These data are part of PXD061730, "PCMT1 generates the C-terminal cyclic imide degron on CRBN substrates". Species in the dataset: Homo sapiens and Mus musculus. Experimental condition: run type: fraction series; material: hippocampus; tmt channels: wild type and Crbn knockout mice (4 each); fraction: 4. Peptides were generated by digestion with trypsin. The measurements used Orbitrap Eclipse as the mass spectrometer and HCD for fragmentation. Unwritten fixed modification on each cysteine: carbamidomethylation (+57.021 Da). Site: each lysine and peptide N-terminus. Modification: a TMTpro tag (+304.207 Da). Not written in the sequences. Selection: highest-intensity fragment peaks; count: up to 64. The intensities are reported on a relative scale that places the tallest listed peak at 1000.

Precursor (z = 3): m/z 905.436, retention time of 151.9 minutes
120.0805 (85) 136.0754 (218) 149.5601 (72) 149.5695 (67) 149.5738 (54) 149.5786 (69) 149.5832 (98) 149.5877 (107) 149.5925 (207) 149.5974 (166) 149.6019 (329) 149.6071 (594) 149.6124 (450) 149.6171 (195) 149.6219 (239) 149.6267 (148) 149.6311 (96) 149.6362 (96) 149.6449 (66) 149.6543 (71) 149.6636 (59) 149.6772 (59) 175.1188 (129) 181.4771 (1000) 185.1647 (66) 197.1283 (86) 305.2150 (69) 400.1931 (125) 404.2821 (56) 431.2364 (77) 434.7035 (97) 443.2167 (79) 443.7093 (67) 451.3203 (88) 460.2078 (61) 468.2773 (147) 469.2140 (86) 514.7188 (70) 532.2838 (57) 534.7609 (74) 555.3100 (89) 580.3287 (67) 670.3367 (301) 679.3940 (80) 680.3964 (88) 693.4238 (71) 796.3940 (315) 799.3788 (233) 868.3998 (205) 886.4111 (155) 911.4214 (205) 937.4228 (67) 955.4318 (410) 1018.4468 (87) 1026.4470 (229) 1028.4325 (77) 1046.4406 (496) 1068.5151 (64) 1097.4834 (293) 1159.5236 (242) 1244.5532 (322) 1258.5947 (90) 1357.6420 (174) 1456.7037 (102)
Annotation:
y1 +R	175.1188
y4 +ANA	431.2364
y5 +T	532.2838
y7 +YT	796.3940
y8 +D	911.4214
y9 +D	1026.4470
y10 +A	1097.4834
y11 +F	1244.5532
y13 +VL	1456.7037
b1 +Y	468.2773
b2 +S	555.3100
b3 +D	670.3367
b4 +E	799.3788
b5 +S	886.4111
b6 +C	1046.4406
b7 +L	1159.5236
b8 +V	1258.5947
b5-H2O	868.3998
b6-H2O	1028.4325
a6	1018.4468
p 2+	1357.6420
immonium F	120.0805
immonium Y	136.0754
tag ion	305.2150
Interpretation: YSDESCLVVLFADDYTTANAR 99%
Chemical formula: C112[13C]7H181N27[15N]2O41S
Species: Mus musculus
Residues the ladder does not order: V9-L10, Y15-T16, A18-A20